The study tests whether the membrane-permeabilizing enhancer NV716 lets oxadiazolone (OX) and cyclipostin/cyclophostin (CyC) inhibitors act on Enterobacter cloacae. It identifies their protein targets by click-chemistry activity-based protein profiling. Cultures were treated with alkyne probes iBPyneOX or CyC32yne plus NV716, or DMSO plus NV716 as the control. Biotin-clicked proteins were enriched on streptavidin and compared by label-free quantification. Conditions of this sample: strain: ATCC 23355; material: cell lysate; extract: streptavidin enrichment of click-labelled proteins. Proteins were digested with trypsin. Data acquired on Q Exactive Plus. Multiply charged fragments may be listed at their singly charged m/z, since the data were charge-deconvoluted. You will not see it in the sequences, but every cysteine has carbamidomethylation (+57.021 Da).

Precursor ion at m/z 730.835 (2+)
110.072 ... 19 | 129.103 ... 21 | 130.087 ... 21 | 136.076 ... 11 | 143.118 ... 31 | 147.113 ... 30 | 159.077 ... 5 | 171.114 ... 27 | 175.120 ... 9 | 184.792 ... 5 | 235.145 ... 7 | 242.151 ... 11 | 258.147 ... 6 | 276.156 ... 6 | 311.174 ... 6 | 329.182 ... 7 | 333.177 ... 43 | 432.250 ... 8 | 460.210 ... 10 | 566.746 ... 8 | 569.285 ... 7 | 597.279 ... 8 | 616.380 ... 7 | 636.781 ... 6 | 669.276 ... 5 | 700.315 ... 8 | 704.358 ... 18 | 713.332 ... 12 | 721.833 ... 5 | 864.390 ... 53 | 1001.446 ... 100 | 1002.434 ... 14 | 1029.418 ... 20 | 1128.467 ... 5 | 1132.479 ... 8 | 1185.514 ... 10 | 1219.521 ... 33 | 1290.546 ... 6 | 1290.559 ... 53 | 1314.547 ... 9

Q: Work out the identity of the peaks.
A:
| m/z | ion |
|---|---|
| 147.11 | y1 +K |
| 276.16 | y2 +E |
| 333.18 | y3 +G |
| 432.25 | y4 +V |
| 704.36 | y7 +SAN |
| 864.39 | y8 +C |
| 1001.45 | y9 +H |
| 1132.48 | y10 +M |
| 566.75 | y10^2+ |
| 1219.52 | y11 +S |
| 1290.56 | y12 +A |
| 171.11 | b2 +GI |
| 242.15 | b3 +A |
| 329.18 | b4 +S |
| 597.28 | b6 +MH |
| 1029.42 | b10 |
| 1185.51 | b12 +VG |
| 1314.55 | b13 +E |
| 129.10 | y1-H2O |
| 130.09 | y1-NH3 |
| 258.15 | y2-H2O |
| 636.78 | y12-H2O^2+ |
| 311.17 | b4-H2O |
| 143.12 | a2 |
| 569.29 | a6 |
| 721.83 | precursor-H2O^2+ |
| 159.08 | AS internal |
| 110.07 | H immonium |

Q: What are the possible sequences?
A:
1. GIASMHCSANVGEK | 0.99

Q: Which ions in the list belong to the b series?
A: b2, b3, b4, b6, b10, b12 and b13.

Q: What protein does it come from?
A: Phosphoenolpyruvate carboxykinase (ATP) (pckA, A0A411IME6), residues 226 to 239; it is shared, with other genes numbering 1.

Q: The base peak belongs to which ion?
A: m/z 1001.446 is labelled y9, which refers to the last 9 residues (HCSANVGEK), charge 1+.

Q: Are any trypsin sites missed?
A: There are none.